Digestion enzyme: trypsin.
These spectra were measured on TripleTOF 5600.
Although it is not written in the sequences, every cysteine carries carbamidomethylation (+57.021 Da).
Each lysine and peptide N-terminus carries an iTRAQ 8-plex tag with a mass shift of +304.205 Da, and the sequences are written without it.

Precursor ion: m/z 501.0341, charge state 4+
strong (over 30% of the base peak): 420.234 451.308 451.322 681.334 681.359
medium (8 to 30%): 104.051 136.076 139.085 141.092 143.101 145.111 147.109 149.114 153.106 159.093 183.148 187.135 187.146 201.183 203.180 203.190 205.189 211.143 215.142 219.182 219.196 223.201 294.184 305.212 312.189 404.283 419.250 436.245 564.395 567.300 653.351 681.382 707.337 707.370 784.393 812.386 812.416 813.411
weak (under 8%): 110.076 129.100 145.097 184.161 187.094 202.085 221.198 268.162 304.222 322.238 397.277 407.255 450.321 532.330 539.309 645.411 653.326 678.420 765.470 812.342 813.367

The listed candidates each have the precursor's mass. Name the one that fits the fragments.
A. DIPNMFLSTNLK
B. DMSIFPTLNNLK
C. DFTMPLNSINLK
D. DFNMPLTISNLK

Result: D, DFNMPLTISNLK.

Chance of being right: 0.99
Interpreted peaks:
Imm-M	104.051
whole tag	305.212
int. PLT	312.189
b1	420.234
y1	451.322
a2	539.309
y2	564.395
b2	567.300
a3	653.351
b3	681.359
y4	765.470
a4	784.393
b4	812.386